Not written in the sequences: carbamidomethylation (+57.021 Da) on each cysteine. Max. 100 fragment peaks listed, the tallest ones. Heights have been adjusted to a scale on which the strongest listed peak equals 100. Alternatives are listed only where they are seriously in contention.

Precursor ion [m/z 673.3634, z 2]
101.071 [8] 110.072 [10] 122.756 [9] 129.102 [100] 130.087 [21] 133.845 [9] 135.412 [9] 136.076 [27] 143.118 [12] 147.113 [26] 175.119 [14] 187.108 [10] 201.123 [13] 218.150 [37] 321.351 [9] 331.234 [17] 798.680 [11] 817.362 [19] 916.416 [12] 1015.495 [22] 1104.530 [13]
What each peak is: 147.113: y1 +K, 218.150: y2 +A, 331.234: y3 +I, 1104.530: y10, 817.362: b7, 916.416: b8 +V, 1015.495: b9 +V, 129.102: y1-H2O, 130.087: y1-NH3, 201.123: y2-NH3, 187.108: internal SV
Top candidate: KLEDEDSVVIAK
Assignment confidence: very strong
Modified residues: none | Formula: C58H100N14O22 | Monoisotopic mass: 1344.7137 Da | Mass error: -1.0 ppm | Share of listed intensity explained: 71% | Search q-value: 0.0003 | Protein match: Protein disulfide-isomerase (RRG08_002169, A0AAE0ZAL9) | Taxon: Elysia crispata | Observed mass: 1344.712 Da | Residues whose order the peaks leave open: K1-L2, E3-S7

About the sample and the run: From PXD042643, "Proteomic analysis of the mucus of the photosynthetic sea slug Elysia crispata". The sample under study is from Elysia crispata. Sample conditions: material: mucus; time: adult. The sample was digested using trypsin. The fragmentation method was HCD, and the measurements were made on Q Exactive.